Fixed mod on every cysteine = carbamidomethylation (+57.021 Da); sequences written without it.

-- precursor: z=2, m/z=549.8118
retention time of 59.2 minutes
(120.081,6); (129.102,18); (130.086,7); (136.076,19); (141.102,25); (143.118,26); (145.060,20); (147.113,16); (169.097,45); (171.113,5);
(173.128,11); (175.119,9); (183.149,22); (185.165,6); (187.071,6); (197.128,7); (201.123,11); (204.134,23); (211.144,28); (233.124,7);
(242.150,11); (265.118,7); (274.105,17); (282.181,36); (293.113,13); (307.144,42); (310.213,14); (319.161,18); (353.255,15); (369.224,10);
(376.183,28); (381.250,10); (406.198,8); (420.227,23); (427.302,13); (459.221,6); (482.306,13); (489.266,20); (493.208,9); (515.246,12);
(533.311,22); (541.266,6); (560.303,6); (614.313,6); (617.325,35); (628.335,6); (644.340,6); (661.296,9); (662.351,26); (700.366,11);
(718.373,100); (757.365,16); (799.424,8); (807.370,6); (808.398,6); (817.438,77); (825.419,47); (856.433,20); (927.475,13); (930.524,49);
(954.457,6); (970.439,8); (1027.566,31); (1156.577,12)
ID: APLVTGALGN[Deamidated]GK
Conf.: confident
Modifications: deamidation on N10
Theoretical neutral mass: 1097.6081 Da
Precursor mass error: +0.9 ppm
Bond coverage: 10 of 11
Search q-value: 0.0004
Observed mass: 1097.609 Da
Fragment ions:
ion	m/z
y1-H2O	129.102
y1-NH3	130.086
a2	141.102
internal LG-CO	143.118
y1	147.113
b2	169.097
internal LG	171.113
internal VT-CO	173.128
internal PL-CO	183.149
internal VT	201.123
y2	204.134
internal PL	211.144
internal GAL	242.150
b3	282.181
internal PLV	310.213
y3	319.161
a4	353.255
y4	376.183
b4	381.250
y5	489.266
y6	560.303
y7	617.325
y8-H2O	700.366
y8	718.373
y9-H2O	799.424
y9	817.438
y10	930.524

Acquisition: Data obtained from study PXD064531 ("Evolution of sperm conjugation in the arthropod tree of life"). Proteins were digested with trypsin. The measurements were made on Orbitrap Fusion Lumos.